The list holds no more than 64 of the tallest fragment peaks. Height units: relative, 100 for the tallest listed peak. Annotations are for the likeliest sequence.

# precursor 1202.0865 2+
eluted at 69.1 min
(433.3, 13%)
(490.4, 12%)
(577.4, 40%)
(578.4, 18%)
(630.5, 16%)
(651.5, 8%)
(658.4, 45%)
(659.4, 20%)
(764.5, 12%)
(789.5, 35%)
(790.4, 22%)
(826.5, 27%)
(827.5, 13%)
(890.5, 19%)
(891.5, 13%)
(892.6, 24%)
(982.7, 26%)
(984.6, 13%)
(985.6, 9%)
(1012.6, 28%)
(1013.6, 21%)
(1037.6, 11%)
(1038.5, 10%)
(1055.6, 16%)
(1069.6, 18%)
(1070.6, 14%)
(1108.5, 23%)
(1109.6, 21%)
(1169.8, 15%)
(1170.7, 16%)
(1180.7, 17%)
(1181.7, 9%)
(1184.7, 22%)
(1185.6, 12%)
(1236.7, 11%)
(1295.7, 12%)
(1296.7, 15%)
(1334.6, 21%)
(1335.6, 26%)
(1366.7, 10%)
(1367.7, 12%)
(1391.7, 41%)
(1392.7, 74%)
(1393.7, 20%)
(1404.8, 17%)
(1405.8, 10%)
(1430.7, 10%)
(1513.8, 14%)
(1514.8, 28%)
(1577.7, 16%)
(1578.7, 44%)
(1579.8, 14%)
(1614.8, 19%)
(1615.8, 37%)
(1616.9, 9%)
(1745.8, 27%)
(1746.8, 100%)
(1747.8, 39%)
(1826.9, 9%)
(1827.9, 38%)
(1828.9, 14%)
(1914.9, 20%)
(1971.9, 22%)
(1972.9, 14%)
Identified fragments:
577.4,y4+
789.5,y6+
890.5,y7+
1037.6,y8+
1108.5,y9+
1334.6,y11+
1391.7,y12+
1577.7,y13+
1745.8,y15+
433.3,b2+
490.4,b3+
658.4,b5+
826.5,b7+
1012.6,b8+
1069.6,b9+
1295.7,b11+
1366.7,b12+
1513.8,b13+
1614.8,b14+
1826.9,b16+
630.5,a5+
984.6,a8+
578.4,y4+ isotope
659.4,b5+ isotope
790.4,y6+ isotope
827.5,b7+ isotope
891.5,y7+ isotope
1013.6,b8+ isotope
1070.6,b9+ isotope
Sequences that fit:
1. (+304.21)-GAGPAPAWGPEAFTPDWESR 99%
Elemental formula: C104[13C]7H156N26[15N]2O32
Calculated monoisotopic mass: 2402.1616 Da
Matched intensity: 43%
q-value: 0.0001

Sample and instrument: Sample organism: Homo sapiens. The sample: strain: HEK293T; material: cultured cells; extract: AHA-labelled newly synthesized proteins, streptavidin enrichment. Peptides were generated by digestion with trypsin. The mass spectrometer used was Orbitrap Fusion Lumos, with CID as the fragmentation method. Fragment tolerance: 0.5 m/z.